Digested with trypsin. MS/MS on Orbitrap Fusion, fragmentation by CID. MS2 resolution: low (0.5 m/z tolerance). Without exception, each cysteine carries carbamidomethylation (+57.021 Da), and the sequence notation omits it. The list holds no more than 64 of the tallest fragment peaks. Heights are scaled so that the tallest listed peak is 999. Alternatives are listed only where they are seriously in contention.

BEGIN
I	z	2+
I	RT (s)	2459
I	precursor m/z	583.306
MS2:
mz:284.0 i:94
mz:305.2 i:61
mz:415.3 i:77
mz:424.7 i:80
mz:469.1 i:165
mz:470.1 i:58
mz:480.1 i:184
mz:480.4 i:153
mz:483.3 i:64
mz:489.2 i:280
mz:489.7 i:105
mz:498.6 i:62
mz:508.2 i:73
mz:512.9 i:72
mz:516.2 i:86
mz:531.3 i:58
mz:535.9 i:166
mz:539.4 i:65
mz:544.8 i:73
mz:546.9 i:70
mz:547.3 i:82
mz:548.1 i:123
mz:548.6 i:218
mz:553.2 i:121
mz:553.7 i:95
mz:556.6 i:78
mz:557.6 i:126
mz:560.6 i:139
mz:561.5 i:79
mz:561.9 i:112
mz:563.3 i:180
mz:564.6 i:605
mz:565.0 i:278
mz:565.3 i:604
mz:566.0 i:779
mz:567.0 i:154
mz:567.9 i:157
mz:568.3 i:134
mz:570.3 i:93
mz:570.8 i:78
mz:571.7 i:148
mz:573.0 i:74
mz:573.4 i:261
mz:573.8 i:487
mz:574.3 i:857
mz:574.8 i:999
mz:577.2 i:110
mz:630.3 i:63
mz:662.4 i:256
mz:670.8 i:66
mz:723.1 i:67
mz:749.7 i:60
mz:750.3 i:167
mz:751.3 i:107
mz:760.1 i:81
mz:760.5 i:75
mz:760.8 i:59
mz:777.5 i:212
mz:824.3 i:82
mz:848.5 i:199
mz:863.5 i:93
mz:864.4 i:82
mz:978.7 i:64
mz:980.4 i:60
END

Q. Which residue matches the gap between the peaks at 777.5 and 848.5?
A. The interval measures 71.0 and matches alanine (A), residue mass 71.0.

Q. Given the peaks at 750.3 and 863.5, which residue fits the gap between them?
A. It works out to 113.2, which fits leucine or isoleucine (L/I) (residue mass 113.1).

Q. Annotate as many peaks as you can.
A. 574.3 = prec-H2O++, 489.2 = y8++, 662.4 = y5, 777.5 = y6, 848.5 = y7, 563.3 = y4, 750.3 = b7, 863.5 = b8, 424.7 = y7++, 760.5 = y6-NH3

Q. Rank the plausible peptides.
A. GMEADVFIKR, probability 0.99

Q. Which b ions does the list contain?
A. b7 and b8.

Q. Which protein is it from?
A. Maltase (AT9943_LOCUS18913, A0A7G2FDZ4), residues 825 to 834 (not unique: other genes encoding it, 1).

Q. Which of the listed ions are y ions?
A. y4, y5, y6, y7 and y8.

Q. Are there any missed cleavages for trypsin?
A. 1; cleavage was missed after K9.